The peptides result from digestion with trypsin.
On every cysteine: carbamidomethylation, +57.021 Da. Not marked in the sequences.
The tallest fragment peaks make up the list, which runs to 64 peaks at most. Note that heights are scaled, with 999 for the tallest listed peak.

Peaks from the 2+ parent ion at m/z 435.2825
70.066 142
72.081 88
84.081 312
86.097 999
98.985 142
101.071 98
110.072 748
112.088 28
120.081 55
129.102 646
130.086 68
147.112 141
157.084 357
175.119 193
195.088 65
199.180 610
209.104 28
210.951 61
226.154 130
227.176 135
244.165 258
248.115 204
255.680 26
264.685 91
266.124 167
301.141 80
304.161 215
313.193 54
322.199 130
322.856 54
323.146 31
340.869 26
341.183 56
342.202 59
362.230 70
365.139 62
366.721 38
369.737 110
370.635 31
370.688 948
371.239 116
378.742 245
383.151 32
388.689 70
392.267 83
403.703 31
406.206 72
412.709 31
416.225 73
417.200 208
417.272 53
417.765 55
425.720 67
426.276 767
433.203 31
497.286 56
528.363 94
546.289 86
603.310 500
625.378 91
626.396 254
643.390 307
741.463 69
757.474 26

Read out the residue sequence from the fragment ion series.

Converting the precursor at m/z 435.2825 (2+) to neutral mass gives 868.550 Da.

y-ion ladder, read starting at the C-terminus, from H2O plus a proton (19.018):
y1 147.112: +128.094 = K
y2 244.165: +97.053 = P
y4 528.363: +284.198 = a gap that could be K + R
y5 643.390: +115.027 = D
Whole peptide (MH+) minus the last y ion: 226.17 = maybe L/I + L/I

Here is the b series, read from the N-terminus and starting from a proton (1.007):
b2 227.176: +226.169 = maybe L/I + L/I
b3 342.202: +115.026 = D
b5 626.396: +284.194 = a gap that could be K + R
Taking water and the last b ion from MH+ leaves 225.15 = a gap that could be K + P

These singly charged ions give only part of the sequence: <226.169>D<284.194>PK.

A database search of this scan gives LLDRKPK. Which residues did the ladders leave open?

226.169 Da is LL, whose residues add up to 226.168.
284.194 Da is RK, whose residues add up to 284.196.
The whole peptide comes to 868.549 Da, against 868.550 measured.

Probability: 0.95
Peak identities:
- immonium P, 70.066
- immonium K-17, 84.081
- immonium L/I, 86.097
- immonium R-17, 112.088
- y1-18, 129.102
- y1-17, 130.086
- y1, 147.112
- a2, 199.180
- y2-18, 226.154
- b2, 227.176
- y2, 244.165
- y4^2, 264.685
- y5-18^2, 313.193
- y5^2, 322.199
- b3, 342.202
- b6^2, 362.230
- y6-18^2, 369.737
- y6^2, 378.742
- prec-18^2, 426.276
- int DRKP, 497.286
- y4, 528.363
- y5-18, 625.378
- b5, 626.396
- y5, 643.390